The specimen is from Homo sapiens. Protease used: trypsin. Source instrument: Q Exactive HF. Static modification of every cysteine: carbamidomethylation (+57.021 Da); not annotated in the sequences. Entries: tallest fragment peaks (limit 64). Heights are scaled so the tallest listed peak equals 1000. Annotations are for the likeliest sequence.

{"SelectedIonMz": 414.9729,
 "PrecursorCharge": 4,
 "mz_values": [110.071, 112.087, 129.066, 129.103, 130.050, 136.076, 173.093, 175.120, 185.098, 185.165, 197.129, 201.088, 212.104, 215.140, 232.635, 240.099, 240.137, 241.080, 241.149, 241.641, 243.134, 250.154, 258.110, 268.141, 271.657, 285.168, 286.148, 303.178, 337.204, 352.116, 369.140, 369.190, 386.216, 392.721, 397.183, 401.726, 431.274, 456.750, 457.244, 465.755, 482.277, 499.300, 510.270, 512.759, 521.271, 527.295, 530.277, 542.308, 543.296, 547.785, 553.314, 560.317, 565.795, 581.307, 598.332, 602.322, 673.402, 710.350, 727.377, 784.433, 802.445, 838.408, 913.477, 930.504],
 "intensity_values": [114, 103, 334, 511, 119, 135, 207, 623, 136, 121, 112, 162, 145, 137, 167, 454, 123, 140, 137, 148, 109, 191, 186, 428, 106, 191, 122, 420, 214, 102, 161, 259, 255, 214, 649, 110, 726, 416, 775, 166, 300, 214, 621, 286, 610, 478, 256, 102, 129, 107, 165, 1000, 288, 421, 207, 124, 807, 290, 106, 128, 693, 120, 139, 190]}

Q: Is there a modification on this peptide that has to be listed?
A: Negative.

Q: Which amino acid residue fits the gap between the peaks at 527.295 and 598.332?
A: The gap is 71.037, which matches alanine (A), residue mass 71.037.

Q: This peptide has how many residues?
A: It has 13 residues.

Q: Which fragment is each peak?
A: y1 +R 175.120; y2 +Q 303.178; y3 +K 431.274; y4 +E 560.317; y5 +L 673.402; y5++ 337.204; y6 +E 802.445; y6++ 401.726; y7 +Q 930.504; y7++ 465.755; y8++ +E 530.277; y9++ +A 565.795; b2 +QR 285.168; b4 +EL 527.295; b5 +A 598.332; b6 +E 727.377; y2-NH3 286.148; y4-H2O 542.308; y4-NH3 543.296; y4-H2O++ 271.657; y6-H2O 784.433; y6-H2O++ 392.721; y7-NH3 913.477; y7-H2O++ 456.750; y7-NH3++ 457.244; y8-H2O++ 521.271; b2-NH3 268.141; b3-NH3 397.183; b5-NH3 581.307; b6-NH3 710.350; b7-NH3 838.408; a3 386.216; a4 499.300; AE-CO internal 173.093; AE internal 201.088; EL-CO internal 215.140; EQ-H2O internal 240.099; EL internal 243.134; EQ internal 258.110; imm. R-NH3 112.087

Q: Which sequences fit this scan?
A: {"QRELAEQELEKQR": "99%"}

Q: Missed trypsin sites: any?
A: 2 left uncut: after R2 and K11.

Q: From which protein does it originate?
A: Plectin (PLEC, Q15149), residues 1823 to 1835.

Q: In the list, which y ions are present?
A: y1, y2, y3, y4, y5, y6, y7, y8 and y9.